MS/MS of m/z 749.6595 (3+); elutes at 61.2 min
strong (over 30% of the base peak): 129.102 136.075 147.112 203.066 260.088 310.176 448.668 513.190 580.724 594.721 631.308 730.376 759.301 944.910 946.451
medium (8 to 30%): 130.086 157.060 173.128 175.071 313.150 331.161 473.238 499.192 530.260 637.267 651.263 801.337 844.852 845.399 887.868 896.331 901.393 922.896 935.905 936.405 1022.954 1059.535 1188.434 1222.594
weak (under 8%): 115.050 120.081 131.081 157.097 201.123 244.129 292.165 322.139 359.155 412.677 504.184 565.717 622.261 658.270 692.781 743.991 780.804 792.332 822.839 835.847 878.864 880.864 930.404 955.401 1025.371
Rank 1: SDGVSLSPDEYITDVTGYYK with a calcium ion in place of two protons (+37.947 Da) (unlocalised) (confidence 0.90)
Neutral mass: 2245.957 Da
Fragment assignments:
y(1) 147.112
y(2) 310.176
y(3) 473.238
y(4) 530.260
y(5) 631.308
y(6) 730.376
y(7) 845.399
y(8) 946.451
y(9) 1059.535
y(10) 1222.594
y(13)^2+ 801.337
y(14)^2+ 844.852
y(15)^2+ 901.393
y(16)^2+ 944.910
y(18)^2+ 1022.954
b(2) 203.066
b(3) 260.088
b(4) 359.155
b(9) 896.331
b(10) 1025.371
b(11) 1188.434
y(1)-H2O 129.102
y(1)-NH3 130.086
y(2)-H2O 292.165
y(13)-H2O^2+ 792.332
y(14)-H2O^2+ 835.847
y(16)-H2O^2+ 935.905
y(16)-NH3^2+ 936.405
a(2) 175.071
a(4) 331.161
int GV 157.097
int SL-CO 173.128
int SL 201.123
int GVS 244.129
int TGY 322.139
imm Y 136.075

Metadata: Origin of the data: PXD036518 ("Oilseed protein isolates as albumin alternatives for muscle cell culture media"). Sample details: organism: Brassica napus; material: rapeseed protein isolate; extract: alkaline extraction, acid precipitation, soluble at pH 7.2, ultrafiltration 3 kDa. For digestion, trypsin was used. Mass spectrometer Orbitrap Exploris 480, fragmentation HCD.